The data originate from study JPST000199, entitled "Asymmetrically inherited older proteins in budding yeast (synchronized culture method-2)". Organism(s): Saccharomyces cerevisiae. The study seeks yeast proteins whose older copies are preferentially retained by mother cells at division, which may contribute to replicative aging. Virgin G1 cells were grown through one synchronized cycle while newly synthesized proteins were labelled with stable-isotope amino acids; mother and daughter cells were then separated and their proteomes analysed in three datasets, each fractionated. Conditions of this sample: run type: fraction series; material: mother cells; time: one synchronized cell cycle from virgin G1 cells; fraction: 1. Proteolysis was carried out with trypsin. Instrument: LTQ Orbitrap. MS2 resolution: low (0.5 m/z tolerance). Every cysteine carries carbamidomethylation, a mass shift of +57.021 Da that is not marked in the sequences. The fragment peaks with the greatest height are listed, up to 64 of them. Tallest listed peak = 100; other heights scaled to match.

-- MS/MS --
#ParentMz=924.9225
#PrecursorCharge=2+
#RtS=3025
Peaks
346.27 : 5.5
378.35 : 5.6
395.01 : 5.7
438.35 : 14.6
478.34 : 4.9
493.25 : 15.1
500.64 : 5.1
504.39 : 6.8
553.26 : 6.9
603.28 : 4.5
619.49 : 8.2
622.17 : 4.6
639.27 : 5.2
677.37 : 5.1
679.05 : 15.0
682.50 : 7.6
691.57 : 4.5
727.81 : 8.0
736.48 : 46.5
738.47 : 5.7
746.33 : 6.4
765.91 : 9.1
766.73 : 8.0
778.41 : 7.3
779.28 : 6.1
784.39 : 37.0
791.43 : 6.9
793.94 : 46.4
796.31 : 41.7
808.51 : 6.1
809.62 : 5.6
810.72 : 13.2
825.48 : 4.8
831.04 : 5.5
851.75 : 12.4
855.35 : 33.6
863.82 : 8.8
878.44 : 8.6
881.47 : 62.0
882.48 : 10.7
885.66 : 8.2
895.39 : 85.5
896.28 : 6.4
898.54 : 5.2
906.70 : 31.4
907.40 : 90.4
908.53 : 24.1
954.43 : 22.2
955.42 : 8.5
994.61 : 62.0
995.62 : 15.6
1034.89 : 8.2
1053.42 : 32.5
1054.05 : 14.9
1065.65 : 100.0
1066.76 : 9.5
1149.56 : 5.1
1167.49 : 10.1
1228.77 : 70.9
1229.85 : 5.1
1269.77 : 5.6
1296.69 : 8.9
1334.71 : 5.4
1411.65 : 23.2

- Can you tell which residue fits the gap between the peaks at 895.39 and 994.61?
  The gap comes to 99.22. The residue that fits is valine (V), residue mass 99.07.

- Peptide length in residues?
  16 residues.

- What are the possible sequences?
  FDDDKYAVVNEDGSFK
Match confidence: high, 99%
Could also be: none close

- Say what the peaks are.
  - b3, 378.35
- y4, 438.35
- b4, 493.25
- y5, 553.26
- b5-H2O, 603.28
- y12++, 679.05
- y6, 682.50
- y13++, 736.48
- b6, 784.39
- y14++, 793.94
- y7, 796.31
- y15++ or b15++, 851.75
- b7, 855.35
- y8-NH3, 878.44
- y8, 895.39
- y8 M+1, 896.28
- b8, 954.43
- b8 M+1, 955.42
- y9, 994.61
- y9 M+1, 995.62
- b9, 1053.42
- y10, 1065.65
- y10 M+1, 1066.76
- b10-H2O, 1149.56
- b10, 1167.49
- y11, 1228.77
- y11 M+1, 1229.85
- b11, 1296.69
- b12, 1411.65

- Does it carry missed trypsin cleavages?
  The sequence shows 1: after K5.